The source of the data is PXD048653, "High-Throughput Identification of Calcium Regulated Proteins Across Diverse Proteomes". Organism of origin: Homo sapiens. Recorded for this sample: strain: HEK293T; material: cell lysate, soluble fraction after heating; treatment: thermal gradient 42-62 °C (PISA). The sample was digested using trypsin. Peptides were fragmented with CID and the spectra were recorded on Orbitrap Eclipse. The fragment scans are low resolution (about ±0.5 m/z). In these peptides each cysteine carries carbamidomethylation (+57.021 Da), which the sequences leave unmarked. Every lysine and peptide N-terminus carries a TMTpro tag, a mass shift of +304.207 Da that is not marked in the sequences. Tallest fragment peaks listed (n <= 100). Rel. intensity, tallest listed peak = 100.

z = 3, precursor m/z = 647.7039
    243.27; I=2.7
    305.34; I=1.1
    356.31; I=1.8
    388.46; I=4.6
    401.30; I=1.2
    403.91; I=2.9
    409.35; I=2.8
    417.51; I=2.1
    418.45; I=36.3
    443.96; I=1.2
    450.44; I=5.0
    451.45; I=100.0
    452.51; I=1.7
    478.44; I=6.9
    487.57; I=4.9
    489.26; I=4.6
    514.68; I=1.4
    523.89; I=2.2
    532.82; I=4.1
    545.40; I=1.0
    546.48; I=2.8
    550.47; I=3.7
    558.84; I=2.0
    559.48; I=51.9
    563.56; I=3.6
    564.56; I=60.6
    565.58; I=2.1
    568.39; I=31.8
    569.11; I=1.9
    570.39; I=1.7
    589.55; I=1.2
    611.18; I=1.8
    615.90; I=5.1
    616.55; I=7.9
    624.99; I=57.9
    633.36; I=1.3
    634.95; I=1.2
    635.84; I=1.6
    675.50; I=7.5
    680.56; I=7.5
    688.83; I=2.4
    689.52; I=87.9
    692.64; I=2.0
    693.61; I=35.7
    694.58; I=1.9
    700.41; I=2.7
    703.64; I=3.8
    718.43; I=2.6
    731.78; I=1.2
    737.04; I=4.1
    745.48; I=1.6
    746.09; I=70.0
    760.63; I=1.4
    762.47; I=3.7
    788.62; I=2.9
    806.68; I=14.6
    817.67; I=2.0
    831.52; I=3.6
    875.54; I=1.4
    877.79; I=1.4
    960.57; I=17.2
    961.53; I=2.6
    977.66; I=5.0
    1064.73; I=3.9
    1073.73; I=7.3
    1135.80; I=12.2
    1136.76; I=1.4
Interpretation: LPTSGGCSALELK
P(correct): 0.99
Other contenders: none
Molecular formula: C72[13C]14H147N17[15N]4O26S
Precursor error: +0.0 ppm
Matched intensity: 84%
Taxon: Homo sapiens
Observed mass: 1940.090 Da
Assignments: 403.91 = y4++, 409.35 = b6++, 418.45 = b1, 451.45 = y1, 452.51 = y1 13C, 487.57 = a2, 523.89 = b8-H2O++, 532.82 = b8++, 559.48 = b9-H2O++, 564.56 = y2, 565.58 = y2 13C, 568.39 = b9++, 616.55 = b3, 624.99 = b10++, 680.56 = b11-H2O++, 689.52 = b11++, 693.61 = y3, 694.58 = y3 13C, 703.64 = b4, 737.04 = b12-H2O++, 746.09 = b12++, 762.47 = y12++, 788.62 = y4-H2O, 806.68 = y4, 817.67 = b6, 977.66 = b7, 1064.73 = b8, 1135.80 = b9, 1136.76 = b9 13C